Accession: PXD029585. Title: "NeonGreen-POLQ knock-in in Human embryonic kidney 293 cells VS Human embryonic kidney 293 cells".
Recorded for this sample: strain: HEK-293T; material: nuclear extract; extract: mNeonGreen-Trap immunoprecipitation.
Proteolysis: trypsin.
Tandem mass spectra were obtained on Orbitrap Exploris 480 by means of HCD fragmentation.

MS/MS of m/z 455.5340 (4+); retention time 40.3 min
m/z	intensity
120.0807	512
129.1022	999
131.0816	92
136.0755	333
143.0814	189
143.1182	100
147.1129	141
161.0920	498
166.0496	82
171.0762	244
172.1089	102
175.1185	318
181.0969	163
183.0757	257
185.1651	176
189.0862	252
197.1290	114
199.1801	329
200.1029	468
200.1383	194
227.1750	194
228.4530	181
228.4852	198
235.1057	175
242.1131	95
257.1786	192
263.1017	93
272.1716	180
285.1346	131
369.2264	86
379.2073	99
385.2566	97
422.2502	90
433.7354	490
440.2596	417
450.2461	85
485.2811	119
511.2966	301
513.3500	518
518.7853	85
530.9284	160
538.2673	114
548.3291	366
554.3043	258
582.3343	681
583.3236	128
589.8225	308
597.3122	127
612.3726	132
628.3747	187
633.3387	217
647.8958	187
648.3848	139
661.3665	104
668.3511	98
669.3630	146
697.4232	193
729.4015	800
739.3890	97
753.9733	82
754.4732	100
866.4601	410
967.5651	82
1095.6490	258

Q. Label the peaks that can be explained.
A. 129.1022 -> y1-H2O | 147.1129 -> y1 | 172.1089 -> a2 | 183.0757 -> b2-NH3 | 200.1029 -> b2 | 200.1383 -> y3-NH3 2+ | 257.1786 -> y4 2+ | 513.3500 -> y4 | 548.3291 -> y9 2+ | 612.3726 -> y10 2+ | 628.3747 -> y5 | 647.8958 -> y11 2+ | 697.4232 -> y12 2+ | 753.9733 -> y13 2+ | 754.4732 -> y13 2+ M+1 | 1095.6490 -> y9

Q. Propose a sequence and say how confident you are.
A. {"AQILVAKPELKDPIRK": 0.99}

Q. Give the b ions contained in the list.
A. b2.

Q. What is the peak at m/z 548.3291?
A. Ion y9 2+ is the peak at m/z 548.3291: the last 9 residues (PELKDPIRK), charge 2+.

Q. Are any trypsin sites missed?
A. Missed after K11 and R15; count 2.